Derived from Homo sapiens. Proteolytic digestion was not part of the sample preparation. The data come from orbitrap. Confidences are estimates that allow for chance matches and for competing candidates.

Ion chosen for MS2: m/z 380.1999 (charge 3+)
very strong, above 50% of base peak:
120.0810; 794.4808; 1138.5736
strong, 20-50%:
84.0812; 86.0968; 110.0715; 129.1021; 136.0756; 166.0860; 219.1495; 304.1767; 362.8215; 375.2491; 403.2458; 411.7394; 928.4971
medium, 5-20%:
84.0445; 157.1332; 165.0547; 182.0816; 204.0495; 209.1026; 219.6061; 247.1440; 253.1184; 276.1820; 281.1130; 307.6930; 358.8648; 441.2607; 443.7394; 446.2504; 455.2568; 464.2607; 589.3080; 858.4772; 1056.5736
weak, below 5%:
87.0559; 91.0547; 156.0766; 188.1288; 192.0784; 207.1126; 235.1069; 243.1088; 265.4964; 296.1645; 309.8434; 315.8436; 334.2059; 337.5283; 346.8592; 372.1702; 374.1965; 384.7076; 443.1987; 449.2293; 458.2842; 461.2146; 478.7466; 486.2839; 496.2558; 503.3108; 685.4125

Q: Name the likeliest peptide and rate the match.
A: RFVM[+15.9949]KAHSF 99%

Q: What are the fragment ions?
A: imm(K-17) 84.0812, imm(H) 110.0715, imm(F) 120.0810, y1 166.0860, y2-18 235.1069, y2 253.1184, a2 276.1820, b2 304.1767, parent-64(3+) 358.8648, y3-18 372.1702, parent-18(3+) 374.1965, a3 375.2491, b3 403.2458, y4-18 443.1987, b7(2+) 443.7394, y4 461.2146, b8-17(2+) 478.7466, b4-64 486.2839, y5 589.3080, b6-64 685.4125

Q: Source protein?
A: Sterol O-acyltransferase 1 (SOAT1, P35610), residues 262 to 270.

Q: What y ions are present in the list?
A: y1, y2, y4 and y5.